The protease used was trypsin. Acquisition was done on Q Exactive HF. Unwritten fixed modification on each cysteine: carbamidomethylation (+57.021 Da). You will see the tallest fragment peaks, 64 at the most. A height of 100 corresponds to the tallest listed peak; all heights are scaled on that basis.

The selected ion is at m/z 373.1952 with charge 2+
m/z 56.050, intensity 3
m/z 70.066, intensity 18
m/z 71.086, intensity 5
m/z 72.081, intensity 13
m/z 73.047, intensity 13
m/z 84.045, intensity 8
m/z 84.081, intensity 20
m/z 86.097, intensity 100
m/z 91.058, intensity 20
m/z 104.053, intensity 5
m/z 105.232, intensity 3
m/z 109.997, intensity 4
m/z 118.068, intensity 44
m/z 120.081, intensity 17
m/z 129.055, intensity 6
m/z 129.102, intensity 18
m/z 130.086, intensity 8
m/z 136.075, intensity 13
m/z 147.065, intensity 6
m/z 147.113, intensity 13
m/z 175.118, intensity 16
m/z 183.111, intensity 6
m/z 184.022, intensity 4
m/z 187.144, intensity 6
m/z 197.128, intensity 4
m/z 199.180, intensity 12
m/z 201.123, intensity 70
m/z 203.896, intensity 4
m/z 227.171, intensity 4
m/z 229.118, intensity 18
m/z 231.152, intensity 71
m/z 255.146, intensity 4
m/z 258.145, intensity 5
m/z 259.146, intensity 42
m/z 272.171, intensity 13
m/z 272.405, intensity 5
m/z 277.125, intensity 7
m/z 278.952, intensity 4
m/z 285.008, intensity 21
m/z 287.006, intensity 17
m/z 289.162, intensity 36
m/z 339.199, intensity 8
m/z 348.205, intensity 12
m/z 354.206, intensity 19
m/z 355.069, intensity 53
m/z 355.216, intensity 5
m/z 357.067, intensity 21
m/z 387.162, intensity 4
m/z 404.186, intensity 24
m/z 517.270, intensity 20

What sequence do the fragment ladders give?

For precursor m/z 373.1952 and charge 2+: neutral mass 744.376 Da.

y series, C-terminal residue first, counted from water plus a proton (19.018):
y1 175.118: +156.100 = R
y? 289.162: +114.044 = possibly N, or G + G
y? 404.186: +115.024 = D
y? 517.270: +113.084 = L/I
From the final y ion to the full peptide (MH+): 228.11 = possibly D + L/I, or E + V, or M + P

Sequence with mass gaps: [228.11]LD[114.044]R. Read L as L or I.

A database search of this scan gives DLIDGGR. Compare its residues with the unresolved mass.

DL weighs 228.111, for the gap of 228.11.
GG weighs 114.043, for the gap of 114.044.
Total: 744.377 Da calculated, 744.376 Da from the precursor.

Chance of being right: 95%
Identified fragments: 86.097: imm. L/I, 175.118: y1, 201.123: a2, 229.118: b2, 289.162: y3, 387.162: y4-NH3, 404.186: y4, 517.270: y5